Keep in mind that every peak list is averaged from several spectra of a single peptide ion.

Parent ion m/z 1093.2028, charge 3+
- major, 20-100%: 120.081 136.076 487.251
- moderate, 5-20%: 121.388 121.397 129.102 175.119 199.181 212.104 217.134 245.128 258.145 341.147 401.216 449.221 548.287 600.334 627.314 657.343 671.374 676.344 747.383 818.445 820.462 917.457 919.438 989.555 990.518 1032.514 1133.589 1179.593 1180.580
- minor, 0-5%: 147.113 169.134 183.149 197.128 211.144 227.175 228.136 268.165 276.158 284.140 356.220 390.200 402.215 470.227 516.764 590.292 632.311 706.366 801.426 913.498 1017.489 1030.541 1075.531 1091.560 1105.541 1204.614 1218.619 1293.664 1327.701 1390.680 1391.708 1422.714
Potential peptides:
1. PFFGVQ(+0.98)AGDLFIATTGYTGEAGYEIALPNEK | 98%
Elemental formula: C152H221N33O48; Theoretical neutral mass: 3276.5867 Da; Protein's organism: Escherichia coli; Residues the ladder does not order: P1-F2, F3-G4, Q6-D9, L10-F11, A13-T18, G19-E20, G22-Y23, E24-I25
Fragment assignments: {"F immonium": 120.081, "y(1)-H2O": 129.102, "Y immonium": 136.076, "y(1)": 147.113, "internal LP-CO": 183.149, "internal LP": 211.144, "internal PN": 212.104, "a(2)": 217.134, "b(2)": 245.128, "y(2)-H2O": 258.145, "y(2)": 276.158, "internal PNE": 341.147, "y(3)": 390.200, "b(4)": 449.221, "y(4)-NH3": 470.227, "y(4)": 487.251, "b(5)": 548.287, "y(5)": 600.334, "y(6)": 671.374, "y(8)": 913.498, "y(10)": 1133.589, "y(22)^2": 1179.593, "b(11)": 1180.580, "y(11)": 1204.614, "b(12)": 1293.664, "y(13)": 1390.680}

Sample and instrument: Taxon: Escherichia coli. Spectra were acquired by HCD fragmentation.